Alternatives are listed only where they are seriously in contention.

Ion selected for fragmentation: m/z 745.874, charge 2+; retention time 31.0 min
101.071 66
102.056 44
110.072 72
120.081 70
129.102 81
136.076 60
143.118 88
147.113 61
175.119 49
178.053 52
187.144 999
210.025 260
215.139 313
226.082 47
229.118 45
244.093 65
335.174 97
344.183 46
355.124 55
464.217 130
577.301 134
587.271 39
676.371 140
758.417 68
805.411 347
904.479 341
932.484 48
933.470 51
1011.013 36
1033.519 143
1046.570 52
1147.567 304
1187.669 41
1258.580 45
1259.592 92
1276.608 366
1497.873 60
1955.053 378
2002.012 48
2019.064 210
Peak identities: imm E = 102.06 | y1-H2O+ = 129.10 | y1+ = 147.11 | a2+ = 187.14 | b2+ = 215.14 | int EN-H2O = 226.08 | int EV = 229.12 | int EN = 244.09 | y3+ = 335.17 | b3+ = 344.18 | y4+ = 464.22 | y5+ = 577.30 | b5+ = 587.27 | y6+ = 676.37 | y7+ = 805.41 | y8+ = 904.48 | y9+ = 1033.52 | y10+ = 1147.57 | y11-NH3+ = 1259.59 | y11+ = 1276.61
Ranking:
* TLENEVEVIEGMK | 0.99
Mods: none | Matched intensity: 68% | Bonds covered: 10 of 12 | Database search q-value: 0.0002 | From protein: Chaperonin GroL, putative (ACA1_128510, L8GUV2) | Organism: Acanthamoeba castellanii

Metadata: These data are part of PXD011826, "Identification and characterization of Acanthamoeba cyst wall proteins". Sample: Acanthamoeba castellanii str. Neff. Proteomic identification of cyst wall proteins of Acanthamoeba castellanii from purified mature cyst walls. Biological replicates were digested in solution or in gel with trypsin or chymotrypsin and analysed by LC-MS/MS to identify lectin families. Recorded for this sample: strain: Neff; material: purified mature cyst walls. The proteins underwent trypsin digestion.